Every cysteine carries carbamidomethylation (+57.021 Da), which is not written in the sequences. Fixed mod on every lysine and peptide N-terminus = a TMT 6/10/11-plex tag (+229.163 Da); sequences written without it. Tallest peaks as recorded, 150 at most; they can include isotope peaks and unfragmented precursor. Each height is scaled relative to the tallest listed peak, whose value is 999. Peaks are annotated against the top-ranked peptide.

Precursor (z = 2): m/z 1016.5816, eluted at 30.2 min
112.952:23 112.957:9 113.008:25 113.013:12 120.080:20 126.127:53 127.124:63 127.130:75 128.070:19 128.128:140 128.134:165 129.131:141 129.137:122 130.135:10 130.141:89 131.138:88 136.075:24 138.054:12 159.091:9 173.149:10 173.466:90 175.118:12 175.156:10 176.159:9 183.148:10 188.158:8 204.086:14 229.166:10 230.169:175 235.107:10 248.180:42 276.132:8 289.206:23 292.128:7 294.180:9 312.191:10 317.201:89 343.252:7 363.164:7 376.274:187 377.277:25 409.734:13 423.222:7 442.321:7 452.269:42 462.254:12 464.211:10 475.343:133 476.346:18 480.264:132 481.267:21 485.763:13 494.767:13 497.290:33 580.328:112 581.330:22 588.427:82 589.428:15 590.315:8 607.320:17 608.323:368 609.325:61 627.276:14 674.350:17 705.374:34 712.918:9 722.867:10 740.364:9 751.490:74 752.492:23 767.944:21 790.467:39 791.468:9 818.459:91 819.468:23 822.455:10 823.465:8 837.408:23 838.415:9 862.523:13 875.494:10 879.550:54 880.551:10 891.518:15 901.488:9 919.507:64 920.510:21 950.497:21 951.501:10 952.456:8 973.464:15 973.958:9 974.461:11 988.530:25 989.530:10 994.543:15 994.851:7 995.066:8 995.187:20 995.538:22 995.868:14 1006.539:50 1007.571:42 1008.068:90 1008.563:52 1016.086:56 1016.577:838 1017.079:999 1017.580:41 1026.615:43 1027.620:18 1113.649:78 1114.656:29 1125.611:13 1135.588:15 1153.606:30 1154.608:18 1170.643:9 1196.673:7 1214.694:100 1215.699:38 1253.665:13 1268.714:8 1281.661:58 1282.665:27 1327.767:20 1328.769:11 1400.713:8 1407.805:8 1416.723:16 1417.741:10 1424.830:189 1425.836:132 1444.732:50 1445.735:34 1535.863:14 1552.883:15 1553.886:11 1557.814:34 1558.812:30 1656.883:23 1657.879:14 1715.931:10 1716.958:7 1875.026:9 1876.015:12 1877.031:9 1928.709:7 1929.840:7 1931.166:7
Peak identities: 1017.079 precursor^2 13C, 1016.577 precursor^2, 608.323 b3, 1424.830 y10, 376.274 y1, 230.169 whole tag, 128.134 tag reporter, 129.131 tag reporter, 128.128 tag reporter, 475.343 y2, 1425.836 y10 13C, 480.264 b2, 129.137 tag reporter, 580.328 a3, 1214.694 y8, 818.459 b5, 1008.068 precursor-NH3^2, 130.141 tag reporter, 317.201 b1, 131.138 tag reporter, 588.427 y3, 1113.649 y7, 127.130 tag reporter, 751.490 y4, 919.507 b6, 127.124 tag reporter, 609.325 b3 13C, 1281.661 b9, 879.550 y5, 126.127 tag reporter, 1008.563 precursor-NH3^2 13C, 1006.539 b7, 1444.732 b10, 1026.615 y6, 452.269 a2, 1007.571 precursor-H2O^2, 1017.580 precursor^2 13C2, 790.467 a5, 1215.699 y8 13C, 1557.814 b11, 705.374 b4, 1445.735 b10 13C, 1558.812 b11 13C, 1153.606 b8, 1114.656 y7 13C, 1282.665 b9 13C, 377.277 y1 13C, 988.530 b7-H2O, 136.075 immonium Y, 289.206 a1, 752.492 y4 13C, 1656.883 b12, 819.468 b5 13C, 581.330 a3 13C, 920.510 b6 13C, 481.267 b2 13C, 767.944 y11-H2O^2, 1327.767 y9, 120.080 immonium F, 1154.608 b8 13C, 1027.620 y6 13C, 476.346 y2 13C, 674.350 int. PITSFQ, 1416.723 a10, 589.428 y3 13C, 1135.588 b8-H2O, 1552.883 y11, 1657.879 b12 13C, 1535.863 y11-NH3, 1253.665 a9, 1125.611 a8, 862.523 y5-NH3, 462.254 b2-H2O, 1553.886 y11 13C, 1328.769 y9 13C, 464.211 int. TSFQ, 880.551 y5 13C, 989.530 b7-H2O 13C, 235.107 int. SF, 312.191 int. PIT, 130.135 tag reporter, 712.918 y10^2, 791.468 a5 13C, 294.180 int. PIT-H2O, 901.488 b6-H2O, 590.315 b3-H2O, 276.132 int. FQ, 1407.805 y10-NH3, 1196.673 y8-H2O, 363.164 int. SFQ, 292.128 int. YQ
What it could be:
1) SYQPITSFQYIVK 99%
Modified residues: only the fixed ones; Mass error: +2.0 ppm; Cleavages seen: 12 of 12; Protein's organism: Chaetomium thermophilum; Order not fixed by the main ion series: none

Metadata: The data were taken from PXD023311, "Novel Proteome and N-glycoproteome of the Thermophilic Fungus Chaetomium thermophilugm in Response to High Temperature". Sample source (organism): Thermochaetoides thermophila. Digestion protease: trypsin. Mass spectrometer: Q Exactive Plus. Fragmentation method: HCD.